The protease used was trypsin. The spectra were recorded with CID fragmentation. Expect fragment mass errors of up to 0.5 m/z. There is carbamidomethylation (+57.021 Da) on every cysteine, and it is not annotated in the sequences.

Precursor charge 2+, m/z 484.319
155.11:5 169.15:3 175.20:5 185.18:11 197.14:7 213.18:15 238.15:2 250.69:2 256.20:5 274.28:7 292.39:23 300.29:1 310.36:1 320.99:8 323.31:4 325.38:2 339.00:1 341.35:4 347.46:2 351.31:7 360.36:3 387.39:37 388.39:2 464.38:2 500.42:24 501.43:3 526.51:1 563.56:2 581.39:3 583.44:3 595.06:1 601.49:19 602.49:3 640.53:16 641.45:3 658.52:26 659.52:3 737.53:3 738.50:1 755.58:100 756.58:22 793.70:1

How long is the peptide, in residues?
9 amino acid residues.

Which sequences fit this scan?
VLPGTIIVR
Conf.: 0.99
Runners-up: none

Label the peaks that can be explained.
{"y1": 175.20, "y2": 274.28, "y3": 387.39, "y4": 500.42, "y5": 601.49, "y6": 658.52, "y7": 755.58, "b2": 213.18, "b6": 581.39, "y2-H2O": 256.20, "y5-H2O": 583.44, "y6-H2O": 640.53, "y7-H2O": 737.53, "b6-H2O": 563.56, "a2": 185.18, "y5-H2O(2+) or b3-H2O": 292.39, "y3+i": 388.39, "y4+i": 501.43, "y5+i": 602.49, "y6+i": 659.52, "y7+i": 756.58}